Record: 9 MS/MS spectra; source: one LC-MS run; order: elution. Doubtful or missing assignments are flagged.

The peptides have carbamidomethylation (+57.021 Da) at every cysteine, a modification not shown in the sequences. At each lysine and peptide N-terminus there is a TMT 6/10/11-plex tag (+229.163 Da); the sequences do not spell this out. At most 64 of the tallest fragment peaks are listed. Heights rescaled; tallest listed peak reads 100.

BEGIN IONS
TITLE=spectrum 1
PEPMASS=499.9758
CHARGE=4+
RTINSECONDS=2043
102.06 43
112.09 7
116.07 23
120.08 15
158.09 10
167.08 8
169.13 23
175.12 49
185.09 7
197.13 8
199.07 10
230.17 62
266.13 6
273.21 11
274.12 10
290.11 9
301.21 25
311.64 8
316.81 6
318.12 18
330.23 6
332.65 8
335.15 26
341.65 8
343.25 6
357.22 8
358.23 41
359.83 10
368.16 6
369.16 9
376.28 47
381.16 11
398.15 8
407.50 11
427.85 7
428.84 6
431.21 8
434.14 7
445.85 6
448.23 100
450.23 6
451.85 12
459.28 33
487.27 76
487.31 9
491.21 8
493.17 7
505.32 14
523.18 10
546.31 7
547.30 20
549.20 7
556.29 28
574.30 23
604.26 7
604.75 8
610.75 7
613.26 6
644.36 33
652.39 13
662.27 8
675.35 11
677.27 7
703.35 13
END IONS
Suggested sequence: AGESEPSEPSDPVLCR plus a calcium ion in place of two protons (+37.947 Da), site not determined
Confidence in the match: 0.90
Runners-up: -
Protein: Titin (Ttn, A2ASS6); Taxon: Mus musculus
Assignments: [(448.23, "y3"), (487.27, "b3"), (230.17, "tag ion"), (175.12, "y1"), (102.06, "imm(E)"), (358.23, "b2"), (644.36, "y5"), (459.28, "a3"), (556.29, "b4-18"), (335.15, "y2"), (301.21, "b1"), (574.30, "b4"), (169.13, "int. PV-28"), (547.30, "y4"), (318.12, "y2-17"), (703.35, "b5"), (273.21, "a1"), (675.35, "a5"), (158.09, "y1-17"), (274.12, "int. LC"), (491.21, "y8(2+)"), (167.08, "int. PS-18"), (197.13, "int. PV"), (431.21, "y3-17"), (546.31, "a4"), (112.09, "imm(R-17)"), (185.09, "int. PS"), (330.23, "a2")]

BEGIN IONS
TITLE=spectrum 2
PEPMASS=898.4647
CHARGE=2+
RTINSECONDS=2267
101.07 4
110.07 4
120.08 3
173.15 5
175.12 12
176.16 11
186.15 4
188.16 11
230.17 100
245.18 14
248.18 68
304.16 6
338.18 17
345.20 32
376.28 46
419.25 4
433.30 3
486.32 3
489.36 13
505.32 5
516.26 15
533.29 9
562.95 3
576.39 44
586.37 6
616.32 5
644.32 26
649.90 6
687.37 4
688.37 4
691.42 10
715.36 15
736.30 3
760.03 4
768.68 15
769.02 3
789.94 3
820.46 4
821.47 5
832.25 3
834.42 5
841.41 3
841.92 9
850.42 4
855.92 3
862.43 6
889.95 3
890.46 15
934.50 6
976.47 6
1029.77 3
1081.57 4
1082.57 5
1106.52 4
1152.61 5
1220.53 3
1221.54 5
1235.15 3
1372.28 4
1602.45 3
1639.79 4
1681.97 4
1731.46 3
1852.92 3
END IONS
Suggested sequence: N(deam)GNQAFNEDSLK
Confidence in the match: 0.99
Runners-up: -
PTMs: deamidation on N1; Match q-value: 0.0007; Protein: Ragulator complex protein LAMTOR2 (Lamtor2, Q9JHS3); Taxon: Mus musculus
Assignments: [(230.17, "tag ion"), (376.28, "y1"), (576.39, "y3"), (345.20, "b1"), (644.32, "b4"), (715.36, "b5"), (516.26, "b3"), (489.36, "y2"), (691.42, "y4"), (862.43, "b6"), (976.47, "b7"), (934.50, "y6"), (1082.57, "y7+i"), (616.32, "a4"), (1152.61, "y8"), (820.46, "y5"), (687.37, "a5"), (1081.57, "y7"), (101.07, "imm(Q)"), (120.08, "imm(F)"), (1220.53, "b9"), (889.95, "p-17(2+)")]

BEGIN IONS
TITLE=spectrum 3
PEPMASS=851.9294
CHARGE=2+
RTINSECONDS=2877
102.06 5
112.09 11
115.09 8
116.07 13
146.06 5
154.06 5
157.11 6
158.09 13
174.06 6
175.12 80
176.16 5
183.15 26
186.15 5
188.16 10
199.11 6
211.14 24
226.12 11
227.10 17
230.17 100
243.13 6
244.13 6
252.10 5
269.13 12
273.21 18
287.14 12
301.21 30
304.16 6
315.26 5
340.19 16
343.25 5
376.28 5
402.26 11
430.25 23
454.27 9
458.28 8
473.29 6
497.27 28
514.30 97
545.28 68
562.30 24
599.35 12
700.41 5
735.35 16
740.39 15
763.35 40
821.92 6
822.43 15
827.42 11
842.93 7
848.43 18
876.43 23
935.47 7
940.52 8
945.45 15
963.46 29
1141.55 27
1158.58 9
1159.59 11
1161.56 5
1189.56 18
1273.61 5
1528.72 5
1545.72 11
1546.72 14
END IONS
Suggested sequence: AEDW(diox)LSPEPLER
Confidence in the match: 0.90
Runners-up: -
PTMs: dioxidation on W4; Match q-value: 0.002; Protein: Supervillin (Svil, Q8K4L3); Taxon: Mus musculus
Assignments: [(230.17, "tag ion"), (514.30, "y4"), (175.12, "y1"), (545.28, "b3"), (763.35, "b4"), (301.21, "b1"), (963.46, "b6"), (497.27, "y4-17"), (1141.55, "y9-17"), (183.15, "int. PL-28"), (211.14, "int. PL"), (430.25, "b2"), (876.43, "b5"), (273.21, "a1"), (1189.56, "b8"), (848.43, "a5"), (227.10, "int. PE"), (340.19, "int. EPL"), (735.35, "a4"), (740.39, "y6"), (945.45, "b6-18"), (158.09, "y1-17"), (287.14, "y2-17"), (112.09, "imm(R-17)"), (1159.59, "y9+i"), (827.42, "y7"), (402.26, "a2"), (1158.58, "y9"), (940.52, "y8"), (935.47, "a6"), (243.13, "int. LE"), (157.11, "y1-18"), (304.16, "y2"), (199.11, "int. PE-28"), (1273.61, "y10"), (102.06, "imm(E)"), (1161.56, "a8")]

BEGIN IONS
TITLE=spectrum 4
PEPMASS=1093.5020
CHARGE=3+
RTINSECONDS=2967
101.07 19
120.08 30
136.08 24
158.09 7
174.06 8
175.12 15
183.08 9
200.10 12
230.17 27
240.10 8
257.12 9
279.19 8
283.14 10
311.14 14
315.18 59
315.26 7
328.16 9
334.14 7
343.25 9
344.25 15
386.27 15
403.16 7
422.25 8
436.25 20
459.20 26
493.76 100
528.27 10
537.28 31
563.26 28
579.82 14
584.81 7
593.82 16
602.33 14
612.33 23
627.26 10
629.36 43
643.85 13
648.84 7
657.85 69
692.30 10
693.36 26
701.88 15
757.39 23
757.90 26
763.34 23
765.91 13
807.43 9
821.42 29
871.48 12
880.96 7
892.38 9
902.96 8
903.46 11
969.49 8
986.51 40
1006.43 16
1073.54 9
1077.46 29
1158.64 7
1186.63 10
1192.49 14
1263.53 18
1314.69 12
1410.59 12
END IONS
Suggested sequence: RQDLEDSLQAQQYFADANEAESW(diox)M(ox)R
Confidence in the match: 0.85
Runners-up: -
PTMs: dioxidation on W23 and oxidation on M24; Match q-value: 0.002; Protein: Spectrin alpha chain, non-erythrocytic 1 (Sptan1, P16546); Taxon: Mus musculus
Assignments: [(493.76, "b6(2+)"), (657.85, "b9(2+)"), (315.18, "b3(2+)"), (629.36, "b3"), (986.51, "b6"), (537.28, "b7(2+)"), (120.08, "imm(F)"), (1077.46, "y9-64"), (821.42, "b12(2+)"), (563.26, "y4-64"), (230.17, "tag ion"), (757.90, "b11(2+)+i"), (693.36, "b10(2+)"), (136.08, "imm(Y)"), (612.33, "b3-17"), (763.34, "y6-64"), (757.39, "b11(2+)"), (436.25, "b5(2+)"), (101.07, "imm(Q)"), (1263.53, "y11-64"), (593.82, "b8(2+)"), (1006.43, "y8-64"), (175.12, "y1"), (386.27, "b1"), (1192.49, "y10-64"), (200.10, "int. QA"), (1314.69, "b9"), (1410.59, "y12-64"), (871.48, "b5"), (903.46, "b13(2+)+i"), (692.30, "y5-64"), (528.27, "b7-18(2+)"), (627.26, "y4"), (1186.63, "b8"), (1073.54, "b7"), (892.38, "y7-64"), (328.16, "int. QAQ"), (257.12, "int. QQ"), (902.96, "b13(2+)"), (969.49, "b6-17"), (334.14, "int. FAD"), (648.84, "b9-18(2+)"), (158.09, "y1-17"), (584.81, "b8-18(2+)")]

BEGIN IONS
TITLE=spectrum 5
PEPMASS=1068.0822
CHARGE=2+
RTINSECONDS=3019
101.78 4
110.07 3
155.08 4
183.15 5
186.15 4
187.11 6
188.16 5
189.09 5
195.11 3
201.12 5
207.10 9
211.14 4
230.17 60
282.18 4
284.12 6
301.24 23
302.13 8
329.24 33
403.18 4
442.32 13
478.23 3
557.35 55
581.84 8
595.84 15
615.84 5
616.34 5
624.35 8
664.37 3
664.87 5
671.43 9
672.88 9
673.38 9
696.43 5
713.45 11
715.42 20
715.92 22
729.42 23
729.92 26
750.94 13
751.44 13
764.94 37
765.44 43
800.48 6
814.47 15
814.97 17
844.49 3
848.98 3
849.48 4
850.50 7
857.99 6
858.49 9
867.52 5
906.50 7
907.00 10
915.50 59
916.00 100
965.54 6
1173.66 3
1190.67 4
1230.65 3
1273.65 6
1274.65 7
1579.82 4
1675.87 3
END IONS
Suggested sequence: VLDRPGPPEGPLAVSDVTS
Confidence in the match: 0.99
Runners-up: -
PTMs: only the fixed ones; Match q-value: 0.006; Protein: Titin (Ttn, A2ASS6); Taxon: Mus musculus
Assignments: [(916.00, "b16(2+)+i"), (230.17, "tag ion"), (915.50, "b16(2+)"), (557.35, "b3"), (765.44, "b13(2+)+i"), (764.94, "b13(2+)"), (329.24, "b1"), (729.92, "b12(2+)+i"), (301.24, "a1"), (729.42, "b12(2+)"), (814.97, "b14(2+)+i"), (814.47, "b14(2+)"), (595.84, "b9(2+)"), (442.32, "b2"), (713.45, "b4"), (907.00, "b16-17(2+)"), (858.49, "b15(2+)+i"), (207.10, "y2"), (673.38, "b11(2+)+i"), (672.88, "b11(2+)"), (624.35, "b10(2+)"), (302.13, "int. VSD"), (906.50, "b16-18(2+)"), (850.50, "b6-17"), (857.99, "b15(2+)"), (284.12, "int. PEG"), (187.11, "int. VS"), (183.15, "int. PL-28"), (696.43, "b4-17"), (616.34, "b10-17(2+)+i"), (201.12, "int. VT"), (867.52, "b6"), (615.84, "b10-17(2+)"), (664.87, "b11-17(2+)+i"), (189.09, "y2-18"), (155.08, "int. PG"), (849.48, "b15-18(2+)+i"), (403.18, "y4-18"), (1190.67, "b9"), (211.14, "int. PL"), (282.18, "int. PLA"), (664.37, "b11-17(2+)"), (478.23, "int. PGPPE"), (848.98, "b15-18(2+)"), (1173.66, "b9-17"), (195.11, "int. PP")]

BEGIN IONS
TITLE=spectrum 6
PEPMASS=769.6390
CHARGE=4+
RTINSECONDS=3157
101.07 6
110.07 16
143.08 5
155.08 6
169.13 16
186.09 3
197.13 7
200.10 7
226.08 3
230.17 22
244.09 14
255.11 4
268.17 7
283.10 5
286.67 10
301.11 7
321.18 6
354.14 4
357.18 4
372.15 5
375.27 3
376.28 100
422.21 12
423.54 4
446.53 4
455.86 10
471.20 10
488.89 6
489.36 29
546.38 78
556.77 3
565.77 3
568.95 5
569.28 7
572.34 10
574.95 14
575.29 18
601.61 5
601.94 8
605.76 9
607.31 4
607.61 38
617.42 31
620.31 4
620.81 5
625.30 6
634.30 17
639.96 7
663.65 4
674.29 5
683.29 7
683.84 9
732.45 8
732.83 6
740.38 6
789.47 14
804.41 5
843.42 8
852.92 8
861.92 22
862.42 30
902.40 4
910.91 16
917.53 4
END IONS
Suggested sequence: RADS(ph)SDWTHVLQDPVAAGAGDAGLK
Confidence in the match: 0.85
Runners-up: RADSS(ph)DWTHVLQDPVAAGAGDAGLK - 0.10
Positional isomers that this scan does not fully resolve.
PTMs: phosphorylation on S4; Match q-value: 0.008; Protein: Junctional sarcoplasmic reticulum protein 1 (Jsrp1, Q3MI48); Taxon: Mus musculus
Assignments, assuming the first: [(376.28, "y1"), (546.38, "y3"), (607.61, "b13(3+)"), (617.42, "y4"), (862.42, "b13-98(2+)+i"), (489.36, "y2"), (230.17, "tag ion"), (861.92, "b13-98(2+)"), (634.30, "b9-98(2+)"), (110.07, "imm(H)"), (910.91, "b13(2+)"), (169.13, "int. PV-28"), (244.09, "int. QD"), (789.47, "y6"), (422.21, "b6-98(2+)"), (286.67, "b3(2+)"), (455.86, "b9(3+)"), (572.34, "b3"), (471.20, "b6(2+)"), (683.84, "b10-98(2+)"), (605.76, "b8-18(2+)"), (732.45, "y5"), (843.42, "b6-98"), (301.11, "int. GAGD"), (200.10, "int. AAG"), (197.13, "int. PV"), (268.17, "int. PVA"), (683.29, "b9(2+)"), (639.96, "b14(3+)"), (488.89, "b10(3+)"), (321.18, "b4-98(2+)"), (732.83, "b10(2+)"), (101.07, "imm(Q)"), (740.38, "b11-98(2+)"), (674.29, "b9-18(2+)"), (804.41, "b12-98(2+)"), (143.08, "int. AA"), (357.18, "int. LQD"), (917.53, "y8"), (902.40, "b13-17(2+)"), (565.77, "b8-98(2+)"), (186.09, "int. GAG")]

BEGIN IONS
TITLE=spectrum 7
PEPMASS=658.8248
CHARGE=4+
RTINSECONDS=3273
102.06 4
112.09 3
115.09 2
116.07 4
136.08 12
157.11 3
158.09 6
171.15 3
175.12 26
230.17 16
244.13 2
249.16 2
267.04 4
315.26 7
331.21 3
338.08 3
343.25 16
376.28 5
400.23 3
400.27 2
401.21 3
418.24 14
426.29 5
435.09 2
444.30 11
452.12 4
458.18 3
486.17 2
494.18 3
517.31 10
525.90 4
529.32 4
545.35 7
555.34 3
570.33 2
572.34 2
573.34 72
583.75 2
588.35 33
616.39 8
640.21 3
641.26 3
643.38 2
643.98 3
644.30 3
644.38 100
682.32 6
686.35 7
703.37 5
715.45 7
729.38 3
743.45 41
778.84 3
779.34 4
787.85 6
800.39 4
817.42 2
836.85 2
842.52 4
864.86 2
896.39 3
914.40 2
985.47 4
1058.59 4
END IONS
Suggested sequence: unidentified

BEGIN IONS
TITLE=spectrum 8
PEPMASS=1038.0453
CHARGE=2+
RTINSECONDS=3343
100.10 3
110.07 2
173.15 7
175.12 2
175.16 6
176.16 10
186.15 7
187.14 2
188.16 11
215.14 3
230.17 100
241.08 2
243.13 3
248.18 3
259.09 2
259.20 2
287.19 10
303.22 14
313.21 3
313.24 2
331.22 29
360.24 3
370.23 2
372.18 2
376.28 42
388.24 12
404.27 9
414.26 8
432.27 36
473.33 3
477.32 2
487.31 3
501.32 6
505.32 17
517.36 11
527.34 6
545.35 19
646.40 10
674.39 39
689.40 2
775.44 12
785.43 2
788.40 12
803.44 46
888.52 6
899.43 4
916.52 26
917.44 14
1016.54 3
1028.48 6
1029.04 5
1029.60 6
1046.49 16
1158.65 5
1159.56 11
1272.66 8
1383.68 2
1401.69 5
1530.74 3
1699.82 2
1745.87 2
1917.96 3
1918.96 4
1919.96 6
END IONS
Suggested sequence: TTLEELLEED(-h2o)GEEK
Confidence in the match: 0.80
Runners-up: TTLEELLEEDGE(-h2o)EK - 0.10
Positional isomers that this scan does not fully resolve.
Protein: Titin (Ttn, A2ASS6); Taxon: Mus musculus
Assignments, assuming the first: [(230.17, "tag ion"), (803.44, "b5"), (376.28, "y1"), (674.39, "b4"), (432.27, "b2"), (331.22, "b1"), (916.52, "b6"), (545.35, "b3"), (505.32, "y2"), (1046.49, "y7"), (917.44, "y6"), (303.22, "a1"), (775.44, "a5"), (788.40, "y5"), (517.36, "a3"), (646.40, "a4"), (404.27, "a2"), (1272.66, "y9"), (414.26, "b2-18"), (1029.60, "b7"), (527.34, "b3-18"), (1028.48, "y7-18"), (888.52, "a6"), (1401.69, "y10"), (1158.65, "b8"), (1029.04, "p-18(2+)"), (899.43, "y6-18"), (1530.74, "y11"), (215.14, "int. TL"), (243.13, "int. LE"), (487.31, "y2-18"), (372.18, "int. LEE"), (1383.68, "y10-18"), (241.08, "int. EE-18"), (259.09, "int. EE"), (785.43, "b5-18"), (187.14, "int. TL-28"), (1699.82, "b13")]

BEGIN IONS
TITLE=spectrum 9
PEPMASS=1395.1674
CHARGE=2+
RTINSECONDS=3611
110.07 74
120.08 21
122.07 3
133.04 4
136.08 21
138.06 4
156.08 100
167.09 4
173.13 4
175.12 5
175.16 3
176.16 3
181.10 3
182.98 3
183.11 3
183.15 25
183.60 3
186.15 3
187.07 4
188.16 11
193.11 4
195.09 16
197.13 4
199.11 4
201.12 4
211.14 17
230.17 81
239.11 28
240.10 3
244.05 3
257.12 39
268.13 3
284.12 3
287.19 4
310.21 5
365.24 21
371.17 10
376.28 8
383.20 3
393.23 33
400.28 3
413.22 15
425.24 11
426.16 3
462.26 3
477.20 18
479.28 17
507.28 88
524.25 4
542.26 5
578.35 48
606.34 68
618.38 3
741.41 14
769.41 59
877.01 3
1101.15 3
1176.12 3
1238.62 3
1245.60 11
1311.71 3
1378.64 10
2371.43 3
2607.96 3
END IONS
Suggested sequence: YNVYPTYDFACPIVDSIEGVTH
Confidence in the match: 0.85
Runners-up: -
PTMs: only the fixed ones; Protein: Bifunctional glutamate/proline--tRNA ligase (Eprs1, Q8CGC7); Taxon: Mus musculus
Assignments: [(156.08, "y1"), (507.28, "b2"), (230.17, "tag ion"), (110.07, "imm(H)"), (606.34, "b3"), (769.41, "b4"), (578.35, "a3"), (257.12, "y2"), (393.23, "b1"), (239.11, "y2-18"), (183.15, "int. PI-28"), (136.08, "imm(Y)"), (365.24, "a1"), (120.08, "imm(F)"), (477.20, "int. PTYD"), (479.28, "a2"), (211.14, "int. PI"), (413.22, "y4"), (741.41, "a4"), (1245.60, "b8"), (425.24, "int. PIVD"), (371.17, "int. CPI"), (542.26, "y5"), (310.21, "int. PIV"), (187.07, "int. EG"), (201.12, "int. SI"), (173.13, "int. SI-28"), (199.11, "int. PT"), (133.04, "imm(C(cam))"), (524.25, "y5-18"), (181.10, "int. PT-18"), (426.16, "int. YDF"), (183.11, "int. SI-18")]

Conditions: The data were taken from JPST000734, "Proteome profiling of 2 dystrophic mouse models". This one is from Mus musculus. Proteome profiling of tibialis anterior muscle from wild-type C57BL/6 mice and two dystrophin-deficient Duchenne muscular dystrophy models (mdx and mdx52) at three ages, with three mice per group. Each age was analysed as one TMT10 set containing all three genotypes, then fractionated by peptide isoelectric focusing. Conditions of this sample: strain: C57BL/6 background; material: tibialis anterior muscle; health: mixed: healthy and Duchenne muscular dystrophy models; multiplexed genotypes: wild type, mdx, mdx52 (3 mice each); fraction: IEF fraction 15. Proteins were cut into peptides with trypsin. MS instrument: Q Exactive | fragmentation: HCD.